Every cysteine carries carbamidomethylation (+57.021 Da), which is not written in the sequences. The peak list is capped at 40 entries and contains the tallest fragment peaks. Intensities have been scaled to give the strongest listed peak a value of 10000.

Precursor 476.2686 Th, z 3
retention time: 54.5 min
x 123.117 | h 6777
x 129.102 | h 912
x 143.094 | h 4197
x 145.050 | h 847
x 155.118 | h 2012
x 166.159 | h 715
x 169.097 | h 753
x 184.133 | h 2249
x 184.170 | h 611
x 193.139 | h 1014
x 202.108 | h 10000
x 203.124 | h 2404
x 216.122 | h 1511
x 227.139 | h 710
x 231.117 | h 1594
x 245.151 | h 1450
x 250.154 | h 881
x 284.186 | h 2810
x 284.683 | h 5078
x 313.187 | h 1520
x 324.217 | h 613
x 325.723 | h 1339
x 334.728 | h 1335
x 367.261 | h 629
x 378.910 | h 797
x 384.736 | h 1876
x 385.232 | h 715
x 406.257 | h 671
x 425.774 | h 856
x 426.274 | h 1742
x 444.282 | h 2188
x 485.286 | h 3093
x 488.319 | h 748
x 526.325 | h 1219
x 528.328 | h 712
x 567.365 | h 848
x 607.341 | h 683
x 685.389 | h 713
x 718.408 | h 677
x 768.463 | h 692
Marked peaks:
m/z 488.319: y4
m/z 718.408: y6 +TE
m/z 313.187: b4
Possible sequences: {"VAAAPAVETEVLTR": "toss-up"}

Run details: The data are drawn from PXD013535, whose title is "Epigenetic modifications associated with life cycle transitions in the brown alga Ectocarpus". This sample is of Ectocarpus siliculosus origin. The sample: strain: Ec32; material: histones from isolated nuclei; extract: acid-extracted histones, SDS-PAGE gel band, protease digest. The peptides result from digestion with trypsin. Tandem mass spectra were obtained on Q Exactive HF-X by means of HCD fragmentation.